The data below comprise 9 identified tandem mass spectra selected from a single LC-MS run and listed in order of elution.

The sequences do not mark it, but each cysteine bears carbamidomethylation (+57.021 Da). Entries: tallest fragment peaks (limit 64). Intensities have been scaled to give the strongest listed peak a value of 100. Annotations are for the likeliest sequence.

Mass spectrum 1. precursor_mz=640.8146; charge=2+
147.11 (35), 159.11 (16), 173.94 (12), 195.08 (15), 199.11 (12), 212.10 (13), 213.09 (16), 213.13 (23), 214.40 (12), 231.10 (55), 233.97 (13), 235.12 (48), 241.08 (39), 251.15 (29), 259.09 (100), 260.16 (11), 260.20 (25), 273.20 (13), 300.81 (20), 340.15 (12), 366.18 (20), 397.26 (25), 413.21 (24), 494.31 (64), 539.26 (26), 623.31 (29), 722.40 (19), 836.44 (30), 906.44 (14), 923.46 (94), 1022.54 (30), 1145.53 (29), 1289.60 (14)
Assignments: 147.11 is y1, 260.20 is y2, 397.26 is y3, 494.31 is y4, 722.40 is y6, 836.44 is y7, 923.46 is y8, 1022.54 is y9, 259.09 is b2, 906.44 is y8-NH3, 241.08 is b2-H2O, 340.15 is b3-H2O, 231.10 is a2, 235.12 is internal PH, 251.15 is internal HL
Ranked matches:
- EEVSNNNPHLK (99%)
Modified residues: none
Matched intensity: 66%
Protein's organism: Rattus norvegicus

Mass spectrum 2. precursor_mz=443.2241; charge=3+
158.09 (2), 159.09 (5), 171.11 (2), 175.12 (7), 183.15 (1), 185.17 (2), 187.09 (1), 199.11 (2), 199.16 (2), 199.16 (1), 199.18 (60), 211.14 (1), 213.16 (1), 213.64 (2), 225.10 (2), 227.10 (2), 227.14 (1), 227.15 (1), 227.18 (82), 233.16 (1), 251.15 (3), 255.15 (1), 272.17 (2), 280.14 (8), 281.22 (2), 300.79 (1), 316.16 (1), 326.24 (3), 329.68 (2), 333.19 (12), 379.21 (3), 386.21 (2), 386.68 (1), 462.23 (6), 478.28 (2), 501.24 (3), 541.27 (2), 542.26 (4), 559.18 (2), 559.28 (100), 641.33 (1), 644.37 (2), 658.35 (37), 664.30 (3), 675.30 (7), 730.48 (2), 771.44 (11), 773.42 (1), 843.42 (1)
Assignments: 175.12 is y1, 272.17 is y2, 386.21 is y3, 501.24 is y4, 664.30 is y5, 251.15 is b2, 379.21 is b3, 478.28 is b4, 158.09 is y1-NH3, 255.15 is y2-NH3, 159.09 is imm(W)
Ranked matches:
- LHQVWYDNPR (90%)
Modified residues: none
Matched intensity: 8%
Protein's organism: Rattus norvegicus

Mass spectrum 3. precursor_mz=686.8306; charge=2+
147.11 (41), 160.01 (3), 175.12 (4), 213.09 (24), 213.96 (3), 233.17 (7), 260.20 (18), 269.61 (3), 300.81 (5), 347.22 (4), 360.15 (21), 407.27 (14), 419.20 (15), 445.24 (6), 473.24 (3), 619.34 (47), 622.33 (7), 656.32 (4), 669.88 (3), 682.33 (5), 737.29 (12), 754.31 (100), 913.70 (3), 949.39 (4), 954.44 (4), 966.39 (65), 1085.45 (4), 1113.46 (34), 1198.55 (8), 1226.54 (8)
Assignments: 147.11 is y1, 260.20 is y2, 407.27 is y3, 619.34 is y5, 419.20 is b3, 754.31 is b6, 966.39 is b8, 1113.46 is b9, 1226.54 is b10, 1198.55 is y10-H2O, 737.29 is b6-NH3, 213.09 is internal DP, 360.15 is internal PDF, 473.24 is internal PDFI
Ranked matches:
- RFDYGDPDFIK (99%)
Modified residues: none
Matched intensity: 85%
Protein's organism: Rattus norvegicus

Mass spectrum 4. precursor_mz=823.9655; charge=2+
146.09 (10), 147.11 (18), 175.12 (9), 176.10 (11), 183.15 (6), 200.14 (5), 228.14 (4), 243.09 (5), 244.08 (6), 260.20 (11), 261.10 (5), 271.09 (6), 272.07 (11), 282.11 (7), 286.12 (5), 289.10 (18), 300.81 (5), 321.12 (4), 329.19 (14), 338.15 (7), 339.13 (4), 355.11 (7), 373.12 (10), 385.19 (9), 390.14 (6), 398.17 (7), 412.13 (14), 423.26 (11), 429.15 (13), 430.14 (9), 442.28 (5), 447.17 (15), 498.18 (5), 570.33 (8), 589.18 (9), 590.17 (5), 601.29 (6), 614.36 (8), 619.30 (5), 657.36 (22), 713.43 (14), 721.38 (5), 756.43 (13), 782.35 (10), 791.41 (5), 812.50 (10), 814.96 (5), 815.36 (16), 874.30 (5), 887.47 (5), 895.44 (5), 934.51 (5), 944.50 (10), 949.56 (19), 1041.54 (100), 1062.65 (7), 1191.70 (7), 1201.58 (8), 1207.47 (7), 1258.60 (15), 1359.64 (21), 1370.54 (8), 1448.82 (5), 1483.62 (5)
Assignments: 175.12 is y1, 329.19 is y3, 442.28 is y4, 614.36 is y6, 713.43 is y7, 812.50 is y8, 949.56 is y9, 1062.65 is y10, 1191.70 is y11, 1448.82 is y14, 934.51 is b9, 814.96 is p-H2O++
Ranked matches:
- TPSGLELHVVTALPGR (99%)
Modified residues: none
Matched intensity: 16%
Protein's organism: Rattus norvegicus
Another precursor seems to contribute: QCTGCPGMVSFYIK (2+), giving 147.11 is y1, 260.20 is y2, 289.10 is b2, 390.14 is b3, 423.26 is y3, 447.17 is b4, 570.33 is y4, 657.36 is y5, 756.43 is y6, 887.47 is y7, 1041.54 is y9, 1201.58 is y10, 1258.60 is y11, 1359.64 is y12

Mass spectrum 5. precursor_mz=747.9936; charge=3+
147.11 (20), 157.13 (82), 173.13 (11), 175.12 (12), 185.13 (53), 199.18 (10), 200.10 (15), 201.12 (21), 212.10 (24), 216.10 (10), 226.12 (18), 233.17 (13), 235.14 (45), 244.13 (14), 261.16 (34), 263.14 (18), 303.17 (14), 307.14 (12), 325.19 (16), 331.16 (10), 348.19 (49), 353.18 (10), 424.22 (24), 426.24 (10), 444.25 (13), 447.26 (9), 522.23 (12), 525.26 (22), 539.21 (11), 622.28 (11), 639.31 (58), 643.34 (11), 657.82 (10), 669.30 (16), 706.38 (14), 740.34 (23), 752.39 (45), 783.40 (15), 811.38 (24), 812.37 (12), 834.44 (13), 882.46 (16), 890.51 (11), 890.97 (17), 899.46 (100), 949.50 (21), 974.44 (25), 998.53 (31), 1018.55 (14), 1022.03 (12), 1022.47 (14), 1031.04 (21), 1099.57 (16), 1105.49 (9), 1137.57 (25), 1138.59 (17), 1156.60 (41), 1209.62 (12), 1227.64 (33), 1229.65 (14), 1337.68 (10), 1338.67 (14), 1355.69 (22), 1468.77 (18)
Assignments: 147.11 is y1, 307.14 is y2, 522.23 is y4, 669.30 is y5, 740.34 is y6, 811.38 is y7, 974.44 is y8, 1105.49 is y9, 201.12 is a2
Ranked matches:
- DLYM(+15.99)VQDQQMYAAFSQCK (85%)
- DLYMVQDQQM(+15.99)YAAFSQCK (5%)
Modified residues: oxidation on M4
Matched intensity: 12%
Protein's organism: Rattus norvegicus

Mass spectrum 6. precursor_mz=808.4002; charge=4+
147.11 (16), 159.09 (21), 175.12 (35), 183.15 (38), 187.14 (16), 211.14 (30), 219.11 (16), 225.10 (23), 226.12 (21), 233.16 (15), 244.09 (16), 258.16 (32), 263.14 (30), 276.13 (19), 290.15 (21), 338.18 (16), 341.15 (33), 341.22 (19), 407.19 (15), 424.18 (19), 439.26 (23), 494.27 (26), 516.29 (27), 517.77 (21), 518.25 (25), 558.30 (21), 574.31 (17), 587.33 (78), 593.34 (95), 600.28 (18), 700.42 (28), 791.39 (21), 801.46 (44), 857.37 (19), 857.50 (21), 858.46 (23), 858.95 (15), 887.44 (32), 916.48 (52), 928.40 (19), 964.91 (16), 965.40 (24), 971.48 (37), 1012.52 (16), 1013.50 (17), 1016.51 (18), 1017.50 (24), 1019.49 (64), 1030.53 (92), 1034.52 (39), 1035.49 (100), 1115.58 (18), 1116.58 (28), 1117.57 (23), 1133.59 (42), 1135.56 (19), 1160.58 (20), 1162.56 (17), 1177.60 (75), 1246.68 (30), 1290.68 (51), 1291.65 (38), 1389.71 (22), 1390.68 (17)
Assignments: 175.12 is y1, 574.31 is y4, 857.50 is y7, 858.46 is y14++, 1116.58 is y19++, 600.28 is b5, 857.37 is b7, 928.40 is b8, 1019.49 is b27+++, 258.16 is a2, 159.09 is imm(W)
Ranked matches:
- WVNEAQEAASSDNIM(+15.99)VQYHALGLLYHVR (90%)
Modified residues: oxidation on M15
Matched intensity: 15%
Protein's organism: Rattus norvegicus

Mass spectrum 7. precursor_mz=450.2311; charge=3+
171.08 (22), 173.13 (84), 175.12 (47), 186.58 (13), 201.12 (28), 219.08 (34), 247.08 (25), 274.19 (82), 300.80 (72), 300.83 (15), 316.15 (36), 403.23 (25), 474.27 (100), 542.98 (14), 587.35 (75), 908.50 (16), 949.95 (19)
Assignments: 175.12 is y1, 274.19 is y2, 403.23 is y3, 474.27 is y4, 587.35 is y5, 201.12 is b2, 316.15 is b3, 173.13 is a2, 219.08 is internal DM-CO, 247.08 is internal DM
Ranked matches:
- SLDMDSIIAEVR (99%)
Modified residues: none
Matched intensity: 76%

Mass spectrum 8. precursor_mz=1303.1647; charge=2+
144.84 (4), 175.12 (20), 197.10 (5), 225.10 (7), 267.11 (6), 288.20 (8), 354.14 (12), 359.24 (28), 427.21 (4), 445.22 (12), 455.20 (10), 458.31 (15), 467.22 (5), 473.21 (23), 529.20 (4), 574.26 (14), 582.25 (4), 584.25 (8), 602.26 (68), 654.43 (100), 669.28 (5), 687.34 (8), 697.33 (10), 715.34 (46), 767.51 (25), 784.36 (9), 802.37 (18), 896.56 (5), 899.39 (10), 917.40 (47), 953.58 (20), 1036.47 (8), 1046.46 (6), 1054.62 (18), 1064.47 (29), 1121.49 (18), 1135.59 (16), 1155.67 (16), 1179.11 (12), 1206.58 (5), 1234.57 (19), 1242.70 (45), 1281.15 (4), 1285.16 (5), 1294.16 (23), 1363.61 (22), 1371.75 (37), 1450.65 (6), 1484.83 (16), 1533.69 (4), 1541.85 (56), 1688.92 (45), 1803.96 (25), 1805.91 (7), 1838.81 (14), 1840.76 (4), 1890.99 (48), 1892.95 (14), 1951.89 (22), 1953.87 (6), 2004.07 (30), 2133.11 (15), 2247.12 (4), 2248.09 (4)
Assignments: 175.12 is y1, 288.20 is y2, 359.24 is y3, 458.31 is y4, 654.43 is y6, 767.51 is y7, 896.56 is y8, 953.58 is y9, 1054.62 is y10, 1155.67 is y11, 1242.70 is y12, 1371.75 is y13, 1484.83 is y14, 1541.85 is y15, 1688.92 is y16, 1803.96 is y17, 1890.99 is y18, 2004.07 is y19, 2133.11 is y20, 1135.59 is y21++, 1179.11 is y22++, 473.21 is b4, 602.26 is b5, 715.34 is b6, 802.37 is b7, 917.40 is b8, 1064.47 is b9, 1121.49 is b10, 1234.57 is b11, 1363.61 is b12, 1450.65 is b13, 1838.81 is b17, 1951.89 is b18, 455.20 is b4-H2O, 584.25 is b5-H2O, 697.33 is b6-H2O, 784.36 is b7-H2O, 899.39 is b8-H2O, 1046.46 is b9-H2O, 1533.69 is b14-H2O, 445.22 is a4, 574.26 is a5, 687.34 is a6, 1036.47 is a9, 1206.58 is a11, 1294.16 is p-H2O++, 197.10 is internal SH-CO, 225.10 is internal SH, 267.11 is internal HE, 354.14 is internal SHE, 467.22 is internal SHEL
Ranked matches:
- TFSHELSDFGLESTTGEIPVVAIR (99%)
Modified residues: none
Matched intensity: 94%
Protein's organism: Rattus norvegicus

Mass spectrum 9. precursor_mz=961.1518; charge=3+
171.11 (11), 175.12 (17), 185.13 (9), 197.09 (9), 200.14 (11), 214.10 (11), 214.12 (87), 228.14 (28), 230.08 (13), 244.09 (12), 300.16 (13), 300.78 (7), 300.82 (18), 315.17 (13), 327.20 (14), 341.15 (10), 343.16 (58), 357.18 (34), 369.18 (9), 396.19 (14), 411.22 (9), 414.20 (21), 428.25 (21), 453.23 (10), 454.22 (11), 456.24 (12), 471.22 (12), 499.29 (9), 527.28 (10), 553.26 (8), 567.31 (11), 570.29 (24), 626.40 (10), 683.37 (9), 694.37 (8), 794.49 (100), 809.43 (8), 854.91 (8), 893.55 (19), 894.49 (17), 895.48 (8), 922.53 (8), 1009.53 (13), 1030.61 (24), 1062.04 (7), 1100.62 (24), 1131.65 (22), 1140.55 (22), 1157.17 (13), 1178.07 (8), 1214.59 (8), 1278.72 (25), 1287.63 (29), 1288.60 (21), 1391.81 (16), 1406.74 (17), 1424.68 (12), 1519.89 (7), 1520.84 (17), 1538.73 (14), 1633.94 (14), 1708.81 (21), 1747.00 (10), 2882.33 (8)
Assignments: 175.12 is y1, 453.23 is y3, 694.37 is y5, 894.49 is y7, 1009.53 is y8, 1140.55 is y9, 1287.63 is y10, 1424.68 is y11, 1538.73 is y12, 1708.81 is y14, 854.91 is y14++, 1178.07 is y20++, 171.11 is b2, 228.14 is b3, 343.16 is b4, 456.24 is b5, 527.28 is b6, 200.14 is a3, 315.17 is a4, 428.25 is a5, 499.29 is a6, 230.08 is internal GGD, 300.16 is internal DLA, 357.18 is internal GDLA
Ranked matches:
- LGGDLASFGELLGLNHFMDTVQLFMR (99%)
Modified residues: none
Matched intensity: 37%
Protein's organism: Rattus norvegicus

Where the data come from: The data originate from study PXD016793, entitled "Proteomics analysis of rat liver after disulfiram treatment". The sample material stems from Rattus norvegicus. Recorded for this sample: strain: Sprague-Dawley; material: liver; treatment: disulfiram; dose: 100 mg/kg body weight; medium: standard diet; time: 12 weeks. Digestion: trypsin. Fragmentation by HCD; spectra measured on Q Exactive.